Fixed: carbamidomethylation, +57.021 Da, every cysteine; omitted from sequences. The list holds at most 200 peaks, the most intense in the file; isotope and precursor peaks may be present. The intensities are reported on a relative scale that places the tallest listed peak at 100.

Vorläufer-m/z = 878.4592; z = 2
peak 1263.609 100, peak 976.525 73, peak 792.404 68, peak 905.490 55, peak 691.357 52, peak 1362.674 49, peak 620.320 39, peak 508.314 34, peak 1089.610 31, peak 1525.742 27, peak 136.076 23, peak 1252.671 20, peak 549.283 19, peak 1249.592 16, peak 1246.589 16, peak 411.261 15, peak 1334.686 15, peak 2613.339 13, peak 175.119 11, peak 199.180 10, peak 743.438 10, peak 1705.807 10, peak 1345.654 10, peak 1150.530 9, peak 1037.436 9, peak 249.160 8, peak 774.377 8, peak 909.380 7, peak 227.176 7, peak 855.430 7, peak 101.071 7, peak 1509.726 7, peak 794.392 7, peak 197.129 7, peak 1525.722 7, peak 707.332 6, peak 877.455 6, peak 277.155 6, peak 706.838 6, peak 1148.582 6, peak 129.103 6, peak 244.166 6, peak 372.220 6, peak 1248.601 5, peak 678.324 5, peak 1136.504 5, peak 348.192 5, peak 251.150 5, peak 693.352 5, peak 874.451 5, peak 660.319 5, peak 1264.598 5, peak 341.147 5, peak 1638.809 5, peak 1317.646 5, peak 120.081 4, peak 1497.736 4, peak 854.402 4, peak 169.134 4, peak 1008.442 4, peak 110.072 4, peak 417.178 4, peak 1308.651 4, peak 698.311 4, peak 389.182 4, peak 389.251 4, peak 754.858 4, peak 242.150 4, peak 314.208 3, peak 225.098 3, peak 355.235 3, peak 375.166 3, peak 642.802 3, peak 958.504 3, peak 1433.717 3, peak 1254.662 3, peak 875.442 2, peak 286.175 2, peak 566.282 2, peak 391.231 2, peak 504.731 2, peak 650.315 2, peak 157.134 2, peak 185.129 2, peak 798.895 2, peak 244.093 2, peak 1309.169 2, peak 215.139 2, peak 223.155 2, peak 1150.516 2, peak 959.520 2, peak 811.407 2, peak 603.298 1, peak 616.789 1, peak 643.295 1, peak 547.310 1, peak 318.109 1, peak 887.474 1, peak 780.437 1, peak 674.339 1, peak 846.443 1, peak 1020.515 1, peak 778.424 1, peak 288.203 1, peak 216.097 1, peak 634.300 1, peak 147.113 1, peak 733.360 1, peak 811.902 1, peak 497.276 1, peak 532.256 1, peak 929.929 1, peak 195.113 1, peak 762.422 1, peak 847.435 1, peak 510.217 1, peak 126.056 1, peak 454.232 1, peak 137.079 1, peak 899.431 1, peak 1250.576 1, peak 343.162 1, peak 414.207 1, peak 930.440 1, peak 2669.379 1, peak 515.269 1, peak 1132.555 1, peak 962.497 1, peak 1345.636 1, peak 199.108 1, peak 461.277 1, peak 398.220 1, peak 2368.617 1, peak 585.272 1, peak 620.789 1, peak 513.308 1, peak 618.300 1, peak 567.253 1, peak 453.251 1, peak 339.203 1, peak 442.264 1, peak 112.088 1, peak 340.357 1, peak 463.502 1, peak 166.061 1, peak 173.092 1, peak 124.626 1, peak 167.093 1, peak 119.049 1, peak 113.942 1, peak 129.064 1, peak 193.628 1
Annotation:
314.208 y3
411.261 y4
508.314 y5
251.150 b2
515.269 b4
678.324 b5
874.451 b7
1248.601 b10
1345.654 b11
660.319 b5-H2O
811.407 b14-NH3(2+)
223.155 a2
110.072 H immonium
136.076 Y immonium
137.079 Y immonium iso1
811.902 b14-NH3(2+) iso1
Assignment: HIYTYPVPYNPPPVV
How sure: 0.90
Could also be: -
Modified residues: none; Chemical formula: C87H122N18O21; From protein: Cilia-and flagella-associated protein 96 (Tb11.01.4030, Q382W0); Protein positions: 277-291; Protein's organism: Trypanosoma brucei; Stretches of unproven order: H1-I2, Y3-T4, P6-V7, P8-N10, P13-V15

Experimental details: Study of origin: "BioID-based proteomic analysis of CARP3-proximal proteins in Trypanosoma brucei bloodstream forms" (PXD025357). Biological source: Trypanosoma brucei. Experimental condition: material: cells; time: bloodstream form. Cleaved with trypsin. Acquisition instrument: Q Exactive. Processing: isotope clusters collapsed and converted to charge 1; other peaks left as measured.